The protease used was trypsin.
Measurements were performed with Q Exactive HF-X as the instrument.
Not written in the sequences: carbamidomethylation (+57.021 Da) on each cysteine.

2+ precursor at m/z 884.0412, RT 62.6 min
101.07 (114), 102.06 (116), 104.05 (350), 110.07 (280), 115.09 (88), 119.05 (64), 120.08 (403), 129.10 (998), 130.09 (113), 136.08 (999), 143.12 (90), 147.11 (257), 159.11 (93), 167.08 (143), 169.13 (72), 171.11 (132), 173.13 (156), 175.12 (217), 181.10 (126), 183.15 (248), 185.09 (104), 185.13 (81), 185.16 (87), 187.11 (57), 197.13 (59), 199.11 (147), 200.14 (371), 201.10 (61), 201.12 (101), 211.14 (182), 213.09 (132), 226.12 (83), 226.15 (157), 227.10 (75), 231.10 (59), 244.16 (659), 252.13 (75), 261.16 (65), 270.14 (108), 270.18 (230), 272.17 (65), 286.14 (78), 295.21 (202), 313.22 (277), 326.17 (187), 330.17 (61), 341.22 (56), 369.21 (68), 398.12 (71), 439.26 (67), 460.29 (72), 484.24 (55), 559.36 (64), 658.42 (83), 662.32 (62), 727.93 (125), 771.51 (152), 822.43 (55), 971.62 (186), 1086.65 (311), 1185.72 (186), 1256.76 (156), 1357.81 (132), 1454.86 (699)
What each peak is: 175.12 [y1 +R], 460.29 [y4 +TLA], 559.36 [y5 +V], 658.42 [y6 +V], 771.51 [y7 +L], 971.62 [y9 +SL], 1086.65 [y10 +D], 1185.72 [y11 +V], 1256.76 [y12 +A], 1357.81 [y13 +T], 1454.86 [y14 +P], 727.93 [y14^2], 200.14 [b2 +AK], 313.22 [b3 +L], 295.21 [b3-H2O], 252.13 [int PTA-H2O], 270.14 [int PTA], 286.14 [int AVD], 369.21 [int PTAV], 484.24 [int PTAVD]
Best hit: AKLPTAVDSLLVVTLAR, confident
Modified residues: none
Chemical formula: C80H143N21O23
Error: +0.7 ppm
Matched intensity: 32%
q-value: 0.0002
Order not fixed by the main ion series: A1-K2, S9-L10, T14-A16